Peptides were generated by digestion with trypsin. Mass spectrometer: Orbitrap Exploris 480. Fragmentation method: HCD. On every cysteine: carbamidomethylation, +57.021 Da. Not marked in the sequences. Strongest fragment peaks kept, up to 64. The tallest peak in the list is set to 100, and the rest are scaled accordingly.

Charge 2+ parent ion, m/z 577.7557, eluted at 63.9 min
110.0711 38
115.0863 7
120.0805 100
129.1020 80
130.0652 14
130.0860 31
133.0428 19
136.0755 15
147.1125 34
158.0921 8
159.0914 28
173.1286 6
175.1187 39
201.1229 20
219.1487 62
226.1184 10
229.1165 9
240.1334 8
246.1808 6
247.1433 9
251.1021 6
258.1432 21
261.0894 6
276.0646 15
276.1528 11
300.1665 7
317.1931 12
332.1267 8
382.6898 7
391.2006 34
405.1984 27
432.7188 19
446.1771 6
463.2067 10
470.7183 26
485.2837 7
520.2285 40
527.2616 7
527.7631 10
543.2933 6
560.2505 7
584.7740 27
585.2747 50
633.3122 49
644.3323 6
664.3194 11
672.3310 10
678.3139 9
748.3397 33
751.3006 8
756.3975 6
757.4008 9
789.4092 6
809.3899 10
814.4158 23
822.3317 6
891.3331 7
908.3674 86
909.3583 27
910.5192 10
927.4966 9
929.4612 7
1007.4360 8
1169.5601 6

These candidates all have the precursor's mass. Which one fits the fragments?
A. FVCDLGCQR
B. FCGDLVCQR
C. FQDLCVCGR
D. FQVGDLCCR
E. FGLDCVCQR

(A)

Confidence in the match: almost certain
Assignments:
120.0805: imm. F
133.0428: imm. C(cam)
158.0921: y1-NH3
175.1187: y1
219.1487: a2
247.1433: b2
446.1771: y3-NH3
463.2067: y3
520.2285: y4
633.3122: y5
748.3397: y6
908.3674: y7
1007.4360: y8